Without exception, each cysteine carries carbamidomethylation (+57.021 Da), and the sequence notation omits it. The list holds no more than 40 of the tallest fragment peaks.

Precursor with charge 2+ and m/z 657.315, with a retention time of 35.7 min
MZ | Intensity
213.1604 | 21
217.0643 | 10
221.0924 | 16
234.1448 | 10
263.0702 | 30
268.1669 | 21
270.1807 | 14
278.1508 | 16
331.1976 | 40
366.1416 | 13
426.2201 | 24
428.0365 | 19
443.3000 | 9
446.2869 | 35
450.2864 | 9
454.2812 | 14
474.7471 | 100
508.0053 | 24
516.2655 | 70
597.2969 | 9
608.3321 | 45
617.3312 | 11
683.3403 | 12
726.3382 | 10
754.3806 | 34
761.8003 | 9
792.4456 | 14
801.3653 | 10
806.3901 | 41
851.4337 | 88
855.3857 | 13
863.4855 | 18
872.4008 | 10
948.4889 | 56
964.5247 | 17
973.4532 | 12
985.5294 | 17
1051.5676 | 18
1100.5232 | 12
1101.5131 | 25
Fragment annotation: {"263.0702": "b2", "450.2864": "y4", "792.4456": "y7", "863.4855": "y8", "964.5247": "y9", "1051.5676": "y10"}
Call: M(ox)DSTANEVEAVK(+4)
Assignment confidence: highly likely, 85%
Runners-up: something else (less likely, 15%)
Modifications: oxidation on M1 and a SILAC label on K12 | Elemental formula: C52H84[2H]4N14O23S | Theoretical neutral mass: 1312.6119 Da | Explained intensity: 11% | Backbone bonds with an ion: 5 of 11 | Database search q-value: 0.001 | Taxon: Homo sapiens

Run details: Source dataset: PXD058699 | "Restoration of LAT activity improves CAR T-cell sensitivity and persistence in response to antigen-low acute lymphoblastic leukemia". The specimen is from Homo sapiens. Recorded for this sample: strain: Jurkat (CD22BBz CAR clone) co-incubated with NALM6; material: cells; time: 15 min co-incubation; extract: phosphopeptides (TiO2 and Fe-NTA enrichment); fraction: high pH fraction 6. Protein cleavage by trypsin. Peptides were fragmented with HCD and the spectra were recorded on Q Exactive HF-X.